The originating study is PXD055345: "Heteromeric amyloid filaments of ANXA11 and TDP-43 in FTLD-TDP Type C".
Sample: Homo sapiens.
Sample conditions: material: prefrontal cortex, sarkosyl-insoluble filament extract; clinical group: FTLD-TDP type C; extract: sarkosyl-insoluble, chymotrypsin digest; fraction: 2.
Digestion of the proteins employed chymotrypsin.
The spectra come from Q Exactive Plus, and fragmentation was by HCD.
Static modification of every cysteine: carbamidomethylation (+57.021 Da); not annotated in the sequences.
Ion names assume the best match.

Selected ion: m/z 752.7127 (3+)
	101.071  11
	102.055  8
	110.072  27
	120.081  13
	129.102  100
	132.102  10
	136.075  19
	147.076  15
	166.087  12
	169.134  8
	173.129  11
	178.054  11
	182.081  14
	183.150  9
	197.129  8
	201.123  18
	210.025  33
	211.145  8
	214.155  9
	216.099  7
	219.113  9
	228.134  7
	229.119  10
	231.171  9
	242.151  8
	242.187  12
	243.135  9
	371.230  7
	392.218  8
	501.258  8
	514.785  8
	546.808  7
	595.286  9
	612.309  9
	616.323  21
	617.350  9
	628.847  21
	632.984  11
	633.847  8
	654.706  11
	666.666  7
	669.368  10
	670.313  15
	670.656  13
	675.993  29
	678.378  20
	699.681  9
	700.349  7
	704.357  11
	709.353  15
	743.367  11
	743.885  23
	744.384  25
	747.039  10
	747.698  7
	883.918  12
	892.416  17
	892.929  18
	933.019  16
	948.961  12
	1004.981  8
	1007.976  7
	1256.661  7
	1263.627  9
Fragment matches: 101.071 -> Imm-Q, 102.055 -> Imm-E, 110.072 -> Imm-H, 132.102 -> y1, 231.171 -> y2, 242.187 -> b2, 371.230 -> b3, 747.039 -> prec-NH3³⁺, 883.918 -> b15-NH3²⁺, 892.416 -> b15²⁺, 892.929 -> y15²⁺, 948.961 -> b16²⁺, 1004.981 -> b17-NH3²⁺, 1007.976 -> y17²⁺
Best hit: KLETLSNQNSDCKQHIEVL 90%
Mods: only the fixed ones
Elemental formula: C94H158N28O34S
Bonds covered: 7 of 18
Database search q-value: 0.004
Taxon: Homo sapiens
Precursor neutral mass: 2255.116 Da
Residues whose order the peaks leave open: K1-L2, L5-H15